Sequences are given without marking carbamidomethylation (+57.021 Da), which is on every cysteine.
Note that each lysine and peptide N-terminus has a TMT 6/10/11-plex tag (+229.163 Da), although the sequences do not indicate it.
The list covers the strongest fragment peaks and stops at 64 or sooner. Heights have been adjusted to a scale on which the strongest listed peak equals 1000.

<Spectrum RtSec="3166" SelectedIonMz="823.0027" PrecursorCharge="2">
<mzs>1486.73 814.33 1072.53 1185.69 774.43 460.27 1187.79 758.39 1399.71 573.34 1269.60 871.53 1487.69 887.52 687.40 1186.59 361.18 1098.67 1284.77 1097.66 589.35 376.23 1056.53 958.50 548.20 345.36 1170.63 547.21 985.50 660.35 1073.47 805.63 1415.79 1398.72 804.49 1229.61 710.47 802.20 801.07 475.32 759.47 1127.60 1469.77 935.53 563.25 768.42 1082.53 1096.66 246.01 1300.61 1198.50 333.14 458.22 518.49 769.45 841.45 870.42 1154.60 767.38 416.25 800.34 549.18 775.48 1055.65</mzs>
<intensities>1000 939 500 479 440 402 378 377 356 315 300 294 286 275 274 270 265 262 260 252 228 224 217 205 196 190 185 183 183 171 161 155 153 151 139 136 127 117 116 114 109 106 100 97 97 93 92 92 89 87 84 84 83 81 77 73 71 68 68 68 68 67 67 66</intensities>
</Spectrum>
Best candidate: MVINALNANVK [very high]
Molecular formula: C67[13C]8H131N17[15N]2O19S
Precursor mass error: +6.7 ppm
Explained intensity: 57%
Bonds covered: 10 of 10
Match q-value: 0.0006
Organism: Escherichia coli
Order not fixed by the main ion series: none
Labelled peaks: y1 at 376.23, y2 at 475.32, y3 at 589.35, y4 at 660.35, y5 at 774.43, y6 at 887.52, y7 at 958.50, y8 at 1072.53, y9 at 1185.69, y10 at 1284.77, b1 at 361.18, b2 at 460.27, b3 at 573.34, b4 at 687.40, b5 at 758.39, b6 at 871.53, b7 at 985.50, b8 at 1056.53, b9 at 1170.63, b10 at 1269.60, y2-17 at 458.22, y6-17 at 870.42, y8-17 at 1055.65, a1 at 333.14, parent-18^2+ at 814.33, b5 isotope at 759.47, y5 isotope at 775.48, y8 isotope at 1073.47, y9 isotope at 1186.59

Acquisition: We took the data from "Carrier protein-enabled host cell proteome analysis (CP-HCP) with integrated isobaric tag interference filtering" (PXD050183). Material from Escherichia coli was analysed. Experimental condition: strain: DH5-alpha; material: cell lysate digest; medium: LB broth. The sample was digested using trypsin. Measured on Orbitrap Fusion (CID). Fragment masses are of low resolution, good to about 0.5 m/z.